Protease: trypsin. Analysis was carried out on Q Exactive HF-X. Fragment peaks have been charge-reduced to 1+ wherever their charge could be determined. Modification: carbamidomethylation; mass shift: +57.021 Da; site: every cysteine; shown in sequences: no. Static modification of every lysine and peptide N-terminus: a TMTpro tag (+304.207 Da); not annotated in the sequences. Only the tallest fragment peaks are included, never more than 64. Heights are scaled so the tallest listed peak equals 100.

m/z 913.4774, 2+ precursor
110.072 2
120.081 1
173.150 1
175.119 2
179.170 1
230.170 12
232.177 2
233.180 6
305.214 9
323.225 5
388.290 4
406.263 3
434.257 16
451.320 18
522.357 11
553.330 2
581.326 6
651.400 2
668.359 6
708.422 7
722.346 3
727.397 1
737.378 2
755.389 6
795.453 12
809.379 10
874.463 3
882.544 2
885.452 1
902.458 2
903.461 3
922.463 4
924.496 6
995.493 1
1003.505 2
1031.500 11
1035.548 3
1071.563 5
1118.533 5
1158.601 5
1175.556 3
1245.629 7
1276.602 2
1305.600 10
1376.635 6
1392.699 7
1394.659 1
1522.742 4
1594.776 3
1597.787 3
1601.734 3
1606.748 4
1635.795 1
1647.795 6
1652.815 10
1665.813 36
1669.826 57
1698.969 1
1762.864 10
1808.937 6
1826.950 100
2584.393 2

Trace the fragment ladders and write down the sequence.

Precursor: m/z 913.4774; charge: 2+; neutral mass: 1824.940 Da.

y series, reading in from the C-terminus, initial value water plus a proton (19.018):
y1 451.320: +432.302 = K(+304.21)
y2 522.357: +71.037 = A
y3 651.400: +129.043 = E
y4 708.422: +57.022 = G
y5 795.453: +87.031 = S
y6 924.496: +129.043 = E
y7 1071.563: +147.067 = F
y8 1158.601: +87.038 = S
y9 1245.629: +87.028 = S
y10 1392.699: +147.070 = F
The last y ion falls 433.25 short of MH+, which corresponds to E with the terminal +304.21

b ions read from the N-terminal end; the starting point is a proton (1.007):
b1 434.257: +433.250 = E with the terminal +304.21
b2 581.326: +147.069 = F
b3 668.359: +87.033 = S
b4 755.389: +87.030 = S
b5 902.458: +147.069 = F
b6 1031.500: +129.042 = E
b7 1118.533: +87.033 = S
b8 1175.556: +57.023 = G
From the final b ion to the full peptide (MH+, water subtracted): 632.38 = residues not identified by this step

Sequence matched: EFSSFESGEAK (theoretical mass 1824.939 Da).

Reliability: 99%
Identified fragments:
F immonium 120.081
cleaved tag 305.214
a1+ 406.263
b1+ 434.257
y1+ 451.320
y2+ 522.357
a2+ 553.330
b2+ 581.326
y3+ 651.400
b3+ 668.359
y4+ 708.422
a4+ 727.397
b4-H2O+ 737.378
b4+ 755.389
y5+ 795.453
a5+ 874.463
b5+ 902.458
y6+ 924.496
a6+ 1003.505
b6+ 1031.500
y7+ 1071.563
b7+ 1118.533
y8+ 1158.601
b8+ 1175.556
y9+ 1245.629
y10+ 1392.699